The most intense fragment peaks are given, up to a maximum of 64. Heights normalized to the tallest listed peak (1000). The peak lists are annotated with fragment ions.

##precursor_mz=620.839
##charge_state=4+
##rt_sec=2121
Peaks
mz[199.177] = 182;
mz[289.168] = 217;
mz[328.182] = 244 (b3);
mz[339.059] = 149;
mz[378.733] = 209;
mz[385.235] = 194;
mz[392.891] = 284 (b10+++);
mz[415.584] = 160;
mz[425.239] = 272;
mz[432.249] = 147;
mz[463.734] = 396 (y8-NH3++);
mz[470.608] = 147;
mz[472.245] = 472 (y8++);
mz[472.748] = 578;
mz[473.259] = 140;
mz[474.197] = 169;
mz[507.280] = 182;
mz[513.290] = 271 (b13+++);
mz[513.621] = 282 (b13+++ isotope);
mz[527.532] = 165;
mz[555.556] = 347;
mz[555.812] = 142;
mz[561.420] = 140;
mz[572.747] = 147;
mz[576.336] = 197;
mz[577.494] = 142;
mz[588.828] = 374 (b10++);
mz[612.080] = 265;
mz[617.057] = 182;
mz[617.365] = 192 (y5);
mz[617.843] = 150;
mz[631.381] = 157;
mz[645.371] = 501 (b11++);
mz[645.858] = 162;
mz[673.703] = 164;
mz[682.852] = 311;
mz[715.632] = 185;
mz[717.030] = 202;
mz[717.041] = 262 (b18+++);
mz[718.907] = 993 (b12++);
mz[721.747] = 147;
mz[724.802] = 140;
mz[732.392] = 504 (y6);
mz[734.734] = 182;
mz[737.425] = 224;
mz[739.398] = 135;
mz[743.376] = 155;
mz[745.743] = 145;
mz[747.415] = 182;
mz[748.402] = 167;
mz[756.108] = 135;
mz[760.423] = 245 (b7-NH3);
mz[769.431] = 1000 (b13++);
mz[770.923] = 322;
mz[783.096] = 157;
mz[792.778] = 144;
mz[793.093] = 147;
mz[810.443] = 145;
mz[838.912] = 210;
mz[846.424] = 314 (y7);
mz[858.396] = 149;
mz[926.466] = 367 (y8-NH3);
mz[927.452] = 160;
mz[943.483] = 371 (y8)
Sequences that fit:
  (+42.01)-TAIKHALQRDIFTPNDERLLS 90%
Modified residues: acetylation on the N-terminus; Chemical formula: C109H178N32O34; Theoretical neutral mass: 2479.3183 Da; Share of listed intensity explained: 44%; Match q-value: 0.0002; Protein: Exocyst complex component 1 (Exoc1, Q8R3S6); Taxon: Mus musculus; Neutral mass: 2479.327 Da; Residues the ladder does not order: T1-I3, K4-D10, E17-R18, L19-S21

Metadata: The origin of the sample is Mus musculus. The sample: material: cerebellum; extract: endogenous peptide extract. Digestion enzyme: none used. Mass spectrometer used: timsTOF HT.